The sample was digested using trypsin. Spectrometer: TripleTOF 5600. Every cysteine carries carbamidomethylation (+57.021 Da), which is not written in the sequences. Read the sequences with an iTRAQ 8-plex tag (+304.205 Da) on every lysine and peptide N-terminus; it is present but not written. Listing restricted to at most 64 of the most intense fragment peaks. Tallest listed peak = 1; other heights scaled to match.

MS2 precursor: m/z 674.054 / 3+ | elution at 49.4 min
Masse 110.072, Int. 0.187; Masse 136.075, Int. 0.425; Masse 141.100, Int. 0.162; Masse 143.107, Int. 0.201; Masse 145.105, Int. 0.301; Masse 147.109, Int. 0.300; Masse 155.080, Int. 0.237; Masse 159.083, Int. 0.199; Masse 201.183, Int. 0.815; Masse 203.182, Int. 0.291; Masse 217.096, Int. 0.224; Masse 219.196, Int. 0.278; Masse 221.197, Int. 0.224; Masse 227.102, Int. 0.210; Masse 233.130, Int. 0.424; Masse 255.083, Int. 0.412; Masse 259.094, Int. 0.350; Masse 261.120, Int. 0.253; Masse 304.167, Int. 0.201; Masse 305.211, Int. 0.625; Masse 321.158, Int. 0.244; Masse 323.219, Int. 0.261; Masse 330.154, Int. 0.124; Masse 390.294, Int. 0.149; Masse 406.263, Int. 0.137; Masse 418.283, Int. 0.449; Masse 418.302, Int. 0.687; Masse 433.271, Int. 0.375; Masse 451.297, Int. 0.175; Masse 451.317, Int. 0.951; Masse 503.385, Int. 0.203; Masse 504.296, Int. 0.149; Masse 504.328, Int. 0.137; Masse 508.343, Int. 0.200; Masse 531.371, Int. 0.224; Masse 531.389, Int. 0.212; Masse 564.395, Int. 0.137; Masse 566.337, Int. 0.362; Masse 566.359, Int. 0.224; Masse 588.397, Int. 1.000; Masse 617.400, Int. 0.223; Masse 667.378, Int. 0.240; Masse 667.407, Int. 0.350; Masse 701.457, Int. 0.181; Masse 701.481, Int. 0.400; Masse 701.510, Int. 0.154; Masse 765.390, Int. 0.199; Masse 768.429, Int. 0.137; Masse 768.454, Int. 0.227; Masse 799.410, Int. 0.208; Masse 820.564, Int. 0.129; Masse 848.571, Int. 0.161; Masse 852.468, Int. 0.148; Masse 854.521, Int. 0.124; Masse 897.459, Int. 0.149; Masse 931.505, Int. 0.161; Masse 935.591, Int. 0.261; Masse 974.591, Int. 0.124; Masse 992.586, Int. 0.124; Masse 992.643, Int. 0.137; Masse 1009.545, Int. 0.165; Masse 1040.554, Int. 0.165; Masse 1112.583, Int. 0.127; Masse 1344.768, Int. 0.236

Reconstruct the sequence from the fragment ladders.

Charge 3+ and m/z 674.054 put the neutral mass of the precursor at 2019.140 Da.

The y-ion series, read from the C-terminus, with a start of 19.018 (water plus a proton):
y1 451.317: +432.299 = K(+304.21)
y2 566.337: +115.020 = D
y4 768.429: +202.092 = a gap consistent with A + M, or T + T
y5 931.505: +163.076 = Y
Going from the last y ion to the whole peptide (MH+): 1088.64 = an unread stretch

Take a proton (1.007) as the start and read the b series from the N-terminus:
b1 418.302: +417.295 = L/I with the terminal +304.21
b2 531.389: +113.087 = L/I
b3 588.397: +57.008 = G
b4 701.481: +113.084 = L/I
b6 935.591: +234.110 = a gap consistent with A + Y, or F + S, or H + P

From b 935.591, y 931.505 and the neutral mass: 154.06 = a gap consistent with G + P

Putting the steps together: LLGL<gap 234.110><gap 154.06>Y<gap 202.092>DK. This is not a full sequence. L is written for L/I.

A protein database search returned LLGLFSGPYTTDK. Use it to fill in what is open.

234.110 Da is FS, whose residues add up to 234.100.
154.06 Da is GP, whose residues add up to 154.074.
202.092 Da is TT, whose residues add up to 202.095.
The whole peptide comes to 2019.150 Da, against 2019.140 measured.

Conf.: confident, 99%
Peak assignments: y1 (451.317) | y2 (566.337) | y4 (768.429) | y5 (931.505) | b1 (418.302) | b2 (531.389) | b3 (588.397) | b4 (701.481) | b5 (848.571) | b6 (935.591) | b7-H2O (974.591) | a1 (390.294) | a2 (503.385) | a5 (820.564) | immonium Y (136.075) | tag ion (305.211)